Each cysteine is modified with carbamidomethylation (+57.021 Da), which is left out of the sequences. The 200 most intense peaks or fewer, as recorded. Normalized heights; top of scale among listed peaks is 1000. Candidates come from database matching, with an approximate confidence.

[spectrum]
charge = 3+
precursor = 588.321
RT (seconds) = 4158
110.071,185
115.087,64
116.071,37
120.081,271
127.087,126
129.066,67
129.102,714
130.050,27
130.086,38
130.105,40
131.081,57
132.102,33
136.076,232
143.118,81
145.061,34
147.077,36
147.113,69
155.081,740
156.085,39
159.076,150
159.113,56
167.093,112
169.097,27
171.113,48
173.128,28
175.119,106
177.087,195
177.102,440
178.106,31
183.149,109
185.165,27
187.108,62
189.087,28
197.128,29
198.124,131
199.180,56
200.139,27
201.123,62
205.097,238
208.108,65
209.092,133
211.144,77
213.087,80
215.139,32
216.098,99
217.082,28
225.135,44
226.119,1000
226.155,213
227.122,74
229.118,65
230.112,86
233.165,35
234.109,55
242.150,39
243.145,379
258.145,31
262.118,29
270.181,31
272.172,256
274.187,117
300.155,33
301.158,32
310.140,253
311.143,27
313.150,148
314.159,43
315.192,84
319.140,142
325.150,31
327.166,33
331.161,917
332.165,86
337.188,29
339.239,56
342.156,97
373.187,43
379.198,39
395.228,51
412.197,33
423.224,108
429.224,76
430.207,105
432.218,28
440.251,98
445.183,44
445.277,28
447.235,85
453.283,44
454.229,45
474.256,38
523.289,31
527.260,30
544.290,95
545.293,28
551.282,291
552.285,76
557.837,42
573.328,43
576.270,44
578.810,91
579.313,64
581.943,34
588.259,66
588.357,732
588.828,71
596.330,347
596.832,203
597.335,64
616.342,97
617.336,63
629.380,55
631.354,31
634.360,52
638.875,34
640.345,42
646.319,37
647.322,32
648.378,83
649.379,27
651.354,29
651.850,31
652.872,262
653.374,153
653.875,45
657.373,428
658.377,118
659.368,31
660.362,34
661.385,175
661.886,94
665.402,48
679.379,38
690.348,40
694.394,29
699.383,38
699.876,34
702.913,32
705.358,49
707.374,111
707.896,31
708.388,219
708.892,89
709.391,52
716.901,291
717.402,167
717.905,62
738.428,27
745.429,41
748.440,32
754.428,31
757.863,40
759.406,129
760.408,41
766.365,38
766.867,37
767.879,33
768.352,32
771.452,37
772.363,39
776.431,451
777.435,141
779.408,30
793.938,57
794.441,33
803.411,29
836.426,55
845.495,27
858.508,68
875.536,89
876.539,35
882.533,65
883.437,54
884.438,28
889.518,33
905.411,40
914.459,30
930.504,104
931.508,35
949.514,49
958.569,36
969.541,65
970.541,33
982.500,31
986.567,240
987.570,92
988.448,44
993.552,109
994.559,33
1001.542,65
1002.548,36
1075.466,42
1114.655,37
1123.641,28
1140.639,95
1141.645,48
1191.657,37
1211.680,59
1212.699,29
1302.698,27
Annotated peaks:
ion	m/z
immonium F	120.081
y2-H2O	159.076
y2	177.087
a2	177.102
a2 iso1	178.106
b2	205.097
y3-H2O	216.098
PGA internal	226.119
PGA internal iso1	227.122
y3	234.109
PPD internal	310.140
PPD internal iso1	311.143
y4-H2O	313.150
b3	319.140
y4	331.161
y4 iso1	332.165
KPI internal	339.239
PPDL internal	423.224
b4-H2O	429.224
b4-NH3	430.207
b4	447.235
NKPI internal	453.283
PDLQ internal	454.229
b5-NH3	527.260
b5	544.290
b5 iso1	545.293
PPDLQ internal	551.282
PPDLQ internal iso1	552.285
b11²⁺	596.330
b11²⁺ iso1	596.832
b11²⁺ iso2	597.335
a6	629.380
b6-NH3	640.345
b12²⁺	652.872
b12²⁺ iso1	653.374
b12²⁺ iso2	653.875
b6	657.373
b6 iso1	658.377
b13-H2O²⁺	707.896
b13-NH3²⁺	708.388
b13-NH3²⁺ iso1	708.892
b13-NH3²⁺ iso2	709.391
b13²⁺	716.901
b13²⁺ iso1	717.402
b13²⁺ iso2	717.905
b7	754.428
b15²⁺	793.938
b15²⁺ iso1	794.441
b11	1191.657
Proposed peptide: GFNKPIPKPPDLQPGAS
P(correct): 99%
PTMs: none
Explained intensity: 41%
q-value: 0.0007
Organism: Bos taurus
Neutral mass: 1761.941 Da
Termini: one end was not made by the enzyme

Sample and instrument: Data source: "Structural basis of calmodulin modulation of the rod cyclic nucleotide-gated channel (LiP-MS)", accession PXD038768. The sample analysed here came from Bos taurus. Sample details: material: rod outer segment membranes. The protease used was trypsin. Fragmentation was carried out by HCD, with Orbitrap Exploris 480 as the instrument.